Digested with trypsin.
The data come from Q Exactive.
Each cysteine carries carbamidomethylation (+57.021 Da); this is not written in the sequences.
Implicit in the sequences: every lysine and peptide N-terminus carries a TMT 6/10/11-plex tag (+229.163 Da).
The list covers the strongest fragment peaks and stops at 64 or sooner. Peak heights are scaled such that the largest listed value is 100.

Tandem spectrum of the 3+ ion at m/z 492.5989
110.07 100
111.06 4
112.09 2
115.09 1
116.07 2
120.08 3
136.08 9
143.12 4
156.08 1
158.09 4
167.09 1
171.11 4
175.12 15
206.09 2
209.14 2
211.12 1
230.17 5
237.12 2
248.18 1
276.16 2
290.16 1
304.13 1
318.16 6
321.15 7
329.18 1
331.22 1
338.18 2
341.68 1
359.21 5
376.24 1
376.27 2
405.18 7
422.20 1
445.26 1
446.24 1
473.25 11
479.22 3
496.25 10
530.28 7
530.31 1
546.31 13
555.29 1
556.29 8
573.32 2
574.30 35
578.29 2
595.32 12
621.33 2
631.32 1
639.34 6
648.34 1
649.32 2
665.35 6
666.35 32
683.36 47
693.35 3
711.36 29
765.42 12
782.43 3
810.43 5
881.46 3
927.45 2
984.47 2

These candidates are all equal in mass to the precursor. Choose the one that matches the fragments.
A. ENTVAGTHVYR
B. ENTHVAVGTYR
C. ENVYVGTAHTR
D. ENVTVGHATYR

The answer is B. Number of matched b and y ions: 5 for A, 12 for B, 3 for C and 4 for D.

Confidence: 0.99
Fragment annotation:
  110.07 imm. H
  112.09 imm. R-NH3
  136.08 imm. Y
  143.12 VA-CO internal
  158.09 y1-NH3
  171.11 VA internal
  175.12 y1
  230.17 intact tag
  321.15 y2-NH3
  329.18 AVGT internal
  331.22 a1
  338.18 y2
  359.21 b1
  422.20 y3-NH3
  445.26 a2
  473.25 b2
  479.22 y4-NH3
  496.25 y4
  546.31 a3
  556.29 b3-H2O
  574.30 b3
  578.29 y5-NH3
  595.32 y5
  648.34 y6-H2O
  649.32 y6-NH3
  666.35 y6
  683.36 a4
  693.35 b4-H2O
  711.36 b4
  765.42 y7
  782.43 a5
  810.43 b5
  881.46 b6